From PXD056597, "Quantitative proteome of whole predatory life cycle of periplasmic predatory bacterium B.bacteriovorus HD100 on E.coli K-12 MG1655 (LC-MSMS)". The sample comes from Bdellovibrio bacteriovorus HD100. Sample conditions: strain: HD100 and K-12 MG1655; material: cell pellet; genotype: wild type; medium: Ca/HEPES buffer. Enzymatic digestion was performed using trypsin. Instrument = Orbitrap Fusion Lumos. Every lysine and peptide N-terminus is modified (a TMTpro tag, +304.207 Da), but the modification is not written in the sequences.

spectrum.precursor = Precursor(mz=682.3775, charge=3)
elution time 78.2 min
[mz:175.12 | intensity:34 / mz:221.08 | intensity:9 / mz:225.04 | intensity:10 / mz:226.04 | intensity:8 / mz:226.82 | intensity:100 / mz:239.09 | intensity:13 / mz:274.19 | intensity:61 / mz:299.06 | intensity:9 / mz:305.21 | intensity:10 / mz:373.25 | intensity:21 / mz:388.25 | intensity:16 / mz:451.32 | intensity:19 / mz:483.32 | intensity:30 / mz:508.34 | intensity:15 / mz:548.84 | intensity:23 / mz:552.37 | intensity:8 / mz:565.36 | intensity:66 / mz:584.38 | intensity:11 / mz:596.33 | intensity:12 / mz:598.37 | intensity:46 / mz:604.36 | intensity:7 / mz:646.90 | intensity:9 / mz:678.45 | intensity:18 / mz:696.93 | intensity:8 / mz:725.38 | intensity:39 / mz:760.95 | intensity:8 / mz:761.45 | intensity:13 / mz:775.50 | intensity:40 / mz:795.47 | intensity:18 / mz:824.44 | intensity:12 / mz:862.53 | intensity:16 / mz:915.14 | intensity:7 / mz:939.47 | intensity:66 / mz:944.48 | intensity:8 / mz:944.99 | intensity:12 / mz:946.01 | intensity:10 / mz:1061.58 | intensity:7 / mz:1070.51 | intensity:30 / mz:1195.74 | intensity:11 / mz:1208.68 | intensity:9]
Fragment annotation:
451.32: y(1)
508.34: y(2)
565.36: y(3)
678.45: y(4)
775.50: y(5)
388.25: y(5)^2
862.53: y(6)
596.33: b(3)
725.38: b(4)
824.44: b(5)
939.47: b(6)
1070.51: b(7)
305.21: whole tag
Possible sequences:
1. AGYEVDMISPLGGK	99%
Chemical formula: C79[13C]14H151N17[15N]4O27S
Mass error: -2.6 ppm
Bond coverage: 11 of 13
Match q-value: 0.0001
Source protein: Intracellular protease/amidase, putative (Bd1521, Q6MMV2)
Residues: 40-53
Measured neutral mass: 2044.111 Da
Residues the ladder does not order: A1-Y3